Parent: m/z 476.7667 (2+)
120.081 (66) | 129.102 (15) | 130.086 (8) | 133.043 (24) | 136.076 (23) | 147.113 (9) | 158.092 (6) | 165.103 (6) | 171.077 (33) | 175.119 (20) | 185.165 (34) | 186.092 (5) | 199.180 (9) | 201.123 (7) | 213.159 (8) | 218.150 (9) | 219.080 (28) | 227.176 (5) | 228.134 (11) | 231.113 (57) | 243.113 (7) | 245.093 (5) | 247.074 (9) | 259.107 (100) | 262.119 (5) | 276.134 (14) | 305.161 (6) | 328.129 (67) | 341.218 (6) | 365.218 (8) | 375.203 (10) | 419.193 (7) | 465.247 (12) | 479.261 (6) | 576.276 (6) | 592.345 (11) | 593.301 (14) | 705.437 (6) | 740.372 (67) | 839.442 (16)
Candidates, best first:
  IVFQE(me)FR (confidence 90%)
PTMs: methylation on E5
Calculated mass: 951.5178 Da
Mass error: +1.1 ppm
Matched intensity: 35%
Cleavages seen: 5 of 6
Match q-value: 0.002
Measured neutral mass: 951.519 Da
Explained peaks:
* 120.08 = imm. F
* 158.09 = y1-NH3
* 175.12 = y1
* 185.17 = a2
* 213.16 = b2
* 305.16 = y2-NH3
* 375.20 = int(VFQ)
* 419.19 = int(FQE(me))
* 465.25 = y3
* 576.28 = y4-NH3
* 593.30 = y4
* 740.37 = y5
* 839.44 = y6

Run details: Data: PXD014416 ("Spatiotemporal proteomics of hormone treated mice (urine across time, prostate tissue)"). The sample was prepared from Mus musculus. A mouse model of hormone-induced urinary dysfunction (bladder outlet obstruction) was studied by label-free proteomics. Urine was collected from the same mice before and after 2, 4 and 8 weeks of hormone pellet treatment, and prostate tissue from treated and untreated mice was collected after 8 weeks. Sample details: material: prostate; treatment: untreated; time: 8 weeks. Digestion of the proteins employed trypsin. Measured on Q Exactive (HCD).